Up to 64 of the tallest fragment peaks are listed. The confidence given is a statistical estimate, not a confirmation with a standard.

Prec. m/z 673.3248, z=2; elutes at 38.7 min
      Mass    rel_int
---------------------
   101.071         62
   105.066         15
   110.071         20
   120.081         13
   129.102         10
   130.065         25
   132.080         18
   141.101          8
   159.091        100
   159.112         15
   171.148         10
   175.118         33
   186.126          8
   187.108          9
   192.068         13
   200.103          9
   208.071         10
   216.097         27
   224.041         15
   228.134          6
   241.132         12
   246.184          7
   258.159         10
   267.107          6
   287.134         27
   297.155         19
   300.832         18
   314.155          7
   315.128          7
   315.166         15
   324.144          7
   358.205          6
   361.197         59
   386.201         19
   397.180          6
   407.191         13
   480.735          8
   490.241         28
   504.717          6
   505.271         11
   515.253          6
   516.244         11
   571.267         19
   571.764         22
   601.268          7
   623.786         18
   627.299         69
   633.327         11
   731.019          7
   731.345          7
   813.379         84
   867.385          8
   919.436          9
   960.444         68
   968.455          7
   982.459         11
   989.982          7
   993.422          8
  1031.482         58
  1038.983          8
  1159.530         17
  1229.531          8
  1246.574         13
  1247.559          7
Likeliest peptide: VSQAFWHEWR - 99%
PTMs: none | Share of listed intensity explained: 73% | Bond coverage: 9 of 9 | Order not fixed by the main ion series: none
Fragment ions: {"101.071": "imm Q", "110.071": "imm H", "120.081": "imm F", "159.091": "imm W", "159.112": "a(2)", "175.118": "y(1)", "187.108": "b(2)", "200.103": "internal QA", "216.097": "internal SQ", "267.107": "internal HE", "287.134": "internal SQA", "297.155": "b(3)-H2O", "315.166": "b(3)", "324.144": "internal WH", "358.205": "a(4)", "361.197": "y(2)", "386.201": "b(4)", "407.191": "y(5)^2", "490.241": "y(3)", "515.253": "b(5)-H2O", "516.244": "y(7)^2", "571.267": "y(8)-H2O^2", "571.764": "y(8)-NH3^2", "623.786": "y(9)^2", "627.299": "y(4)", "813.379": "y(5)", "960.444": "y(6)", "1031.482": "y(7)", "1159.530": "y(8)", "1229.531": "y(9)-NH3", "1246.574": "y(9)"}

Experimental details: Enzyme: trypsin. Instrument = Q Exactive HF.